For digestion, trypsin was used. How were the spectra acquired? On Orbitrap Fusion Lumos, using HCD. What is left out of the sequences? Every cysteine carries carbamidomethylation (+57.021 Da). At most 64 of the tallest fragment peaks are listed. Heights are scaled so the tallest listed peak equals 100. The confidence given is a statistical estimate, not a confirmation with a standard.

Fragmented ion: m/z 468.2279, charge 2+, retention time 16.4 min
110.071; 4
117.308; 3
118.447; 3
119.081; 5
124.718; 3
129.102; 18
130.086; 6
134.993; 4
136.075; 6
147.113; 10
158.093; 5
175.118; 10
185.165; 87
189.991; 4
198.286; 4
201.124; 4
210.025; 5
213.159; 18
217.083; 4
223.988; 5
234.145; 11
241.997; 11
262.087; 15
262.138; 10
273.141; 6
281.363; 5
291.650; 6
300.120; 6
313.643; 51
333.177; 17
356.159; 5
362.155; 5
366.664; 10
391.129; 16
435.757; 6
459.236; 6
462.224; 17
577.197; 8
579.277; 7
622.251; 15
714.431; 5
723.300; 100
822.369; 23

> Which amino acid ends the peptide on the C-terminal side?
That is lysine (K).

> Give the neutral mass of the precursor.
A neutral mass of 934.441 Da follows from (m/z − 1.00728) × 2.

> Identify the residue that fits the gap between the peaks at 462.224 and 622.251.
The gap comes to 160.027. The residue that fits is cysteine (C) with carbamidomethylation, residue mass 160.031.

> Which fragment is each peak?
147.113 y1, 262.138 y2, 333.177 y3, 462.224 y4, 622.251 y5, 723.300 y6, 362.155 y6(2+), 822.369 y7, 213.159 b2, 129.102 y1-18, 130.086 y1-17, 185.165 a2, 201.124 int(VT), 262.087 int(TC), 391.129 int(TCE)

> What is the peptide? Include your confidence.
LVTCEADK - almost certain

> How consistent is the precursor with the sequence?
Against the calculated m/z of 468.2288, the error is -1.9 ppm.

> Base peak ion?
m/z 723.300, ion y6, the last 6 residues (TCEADK), charge 1+.

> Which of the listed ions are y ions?
y1, y2, y3, y4, y5, y6 and y7.